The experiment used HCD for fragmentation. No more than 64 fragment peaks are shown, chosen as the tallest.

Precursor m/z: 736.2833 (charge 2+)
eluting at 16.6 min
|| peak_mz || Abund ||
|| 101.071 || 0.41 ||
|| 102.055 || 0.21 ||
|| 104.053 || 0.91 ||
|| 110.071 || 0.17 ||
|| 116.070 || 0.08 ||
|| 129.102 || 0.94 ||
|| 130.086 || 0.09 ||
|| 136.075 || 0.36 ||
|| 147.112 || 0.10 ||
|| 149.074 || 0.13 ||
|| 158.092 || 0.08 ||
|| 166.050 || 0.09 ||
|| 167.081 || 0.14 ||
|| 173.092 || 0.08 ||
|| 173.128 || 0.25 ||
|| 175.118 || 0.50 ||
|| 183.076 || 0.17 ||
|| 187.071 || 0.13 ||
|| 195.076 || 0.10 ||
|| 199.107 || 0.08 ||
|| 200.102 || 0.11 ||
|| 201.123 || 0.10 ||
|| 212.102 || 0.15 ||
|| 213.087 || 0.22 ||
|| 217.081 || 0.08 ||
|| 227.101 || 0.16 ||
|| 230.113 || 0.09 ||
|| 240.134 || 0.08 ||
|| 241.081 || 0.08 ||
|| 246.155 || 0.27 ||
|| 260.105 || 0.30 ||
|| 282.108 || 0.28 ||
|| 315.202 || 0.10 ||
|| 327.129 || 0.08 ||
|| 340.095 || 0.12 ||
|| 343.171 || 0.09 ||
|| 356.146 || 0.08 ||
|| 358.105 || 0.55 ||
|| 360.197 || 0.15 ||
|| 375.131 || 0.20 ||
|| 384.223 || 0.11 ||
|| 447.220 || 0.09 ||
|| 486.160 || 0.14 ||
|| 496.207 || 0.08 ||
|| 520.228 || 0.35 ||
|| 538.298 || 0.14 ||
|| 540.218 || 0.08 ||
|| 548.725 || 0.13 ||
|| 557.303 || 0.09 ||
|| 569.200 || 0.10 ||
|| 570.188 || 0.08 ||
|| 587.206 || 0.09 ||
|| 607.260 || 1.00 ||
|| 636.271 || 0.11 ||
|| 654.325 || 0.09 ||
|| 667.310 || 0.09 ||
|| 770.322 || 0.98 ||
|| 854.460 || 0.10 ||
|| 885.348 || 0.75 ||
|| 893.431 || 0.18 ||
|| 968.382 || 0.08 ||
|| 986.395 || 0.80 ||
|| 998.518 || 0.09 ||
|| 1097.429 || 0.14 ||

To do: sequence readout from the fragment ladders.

Charge 2+ and m/z 736.2833 put the neutral mass of the precursor at 1470.552 Da.

Start at 19.018 (water plus a proton) and follow the y series from the C-terminus:
y1 175.118: +156.100 = R
y2 246.155: +71.037 = A
y3 360.197: +114.042 = N
y4 520.228: +160.031 = C(+57.02)
y5 607.260: +87.032 = S
y6 770.322: +163.062 = Y
y7 885.348: +115.026 = D
y8 986.395: +101.047 = T
The last y ion falls 485.16 short of MH+, which corresponds to unidentified residues

Series: b; read from: N-terminus; start: a proton (1.007):
b? 358.105: +357.098 = unidentified residues
b? 486.160: +128.055 = Q
b? 587.206: +101.046 = T

Sequence with mass gaps: [gap 357.098]QTDYSC[+57.0215]NAR.

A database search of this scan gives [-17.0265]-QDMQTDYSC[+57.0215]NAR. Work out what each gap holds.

357.098 Da is [-17.0265]-QDM, whose residues add up to 357.099.
The whole peptide comes to 1470.550 Da, against 1470.552 measured.

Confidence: very high, 99%
Ions assigned:
y5	607.260
y6	770.322
immonium M	104.053
y8	986.395
y7	885.348
b3	358.105
y1	175.118
immonium Q	101.071
immonium Y	136.075
y4	520.228
MQ internal	260.105
y2	246.155
DMQ internal	375.131
QT-H2O internal	212.102
y3	360.197
y9-NH3	1097.429
b4	486.160
y9-H2O^2	548.725
b3-H2O	340.095
b5-H2O	569.200
b5	587.206
QT internal	230.113
y3-NH3	343.171
TD internal	217.081
y1-NH3	158.092
y8-H2O	968.382
b5-NH3	570.188